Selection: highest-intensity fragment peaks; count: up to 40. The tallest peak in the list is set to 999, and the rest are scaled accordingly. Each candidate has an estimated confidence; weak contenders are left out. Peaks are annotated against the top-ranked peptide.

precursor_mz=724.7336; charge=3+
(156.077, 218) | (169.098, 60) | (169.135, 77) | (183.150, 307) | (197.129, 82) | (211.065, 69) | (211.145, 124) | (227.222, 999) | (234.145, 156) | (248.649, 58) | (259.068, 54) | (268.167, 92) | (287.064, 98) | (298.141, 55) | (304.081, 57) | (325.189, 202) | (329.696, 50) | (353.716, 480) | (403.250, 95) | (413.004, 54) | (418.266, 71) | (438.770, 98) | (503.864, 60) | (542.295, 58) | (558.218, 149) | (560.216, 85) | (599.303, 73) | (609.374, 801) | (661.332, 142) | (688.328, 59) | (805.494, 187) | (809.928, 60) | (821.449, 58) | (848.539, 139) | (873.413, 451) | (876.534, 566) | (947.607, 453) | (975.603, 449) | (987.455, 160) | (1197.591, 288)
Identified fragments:
  156.077 y1 +H
  661.332 y6
  873.413 y8 +PD
  987.455 y9 +N
  1197.591 y11 +PI
  599.303 y11 2+
  248.649 b4 2+
  609.374 b5 +L
  353.716 b6 2+ +P
  805.494 b7 +V
  403.250 b7 2+
  876.534 b8 +A
  438.770 b8 2+
  975.603 b9 +V
  848.539 a8
  947.607 a9
  169.135 PV-CO internal
  183.150 IP-CO internal
  197.129 PV internal
  211.145 IP internal
  268.167 PVA internal
  325.189 PIN internal
Top hit: REIPLPVAVPINPDGTFSIH (confidence 99%)
Elemental formula: C100H158N26O28 | Monoisotopic mass: 2171.1739 Da | Share of listed intensity explained: 71% | Backbone bonds with an ion: 10 of 19 | Source protein: Vitellogenin 7 precursor (vtg7, A3KMS4) | Protein positions: 1323-1342 | Stretches of unproven order: R1-P4, P10-I11, P13-D14, G15-I19

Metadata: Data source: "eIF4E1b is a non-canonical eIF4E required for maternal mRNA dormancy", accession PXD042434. organism=Danio rerio. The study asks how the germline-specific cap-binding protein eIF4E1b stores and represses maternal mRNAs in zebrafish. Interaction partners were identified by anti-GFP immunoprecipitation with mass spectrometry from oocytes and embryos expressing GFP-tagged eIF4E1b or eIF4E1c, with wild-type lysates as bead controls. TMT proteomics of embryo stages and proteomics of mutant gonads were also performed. Proteins were subjected to digestion with trypsin. Frag. method: HCD.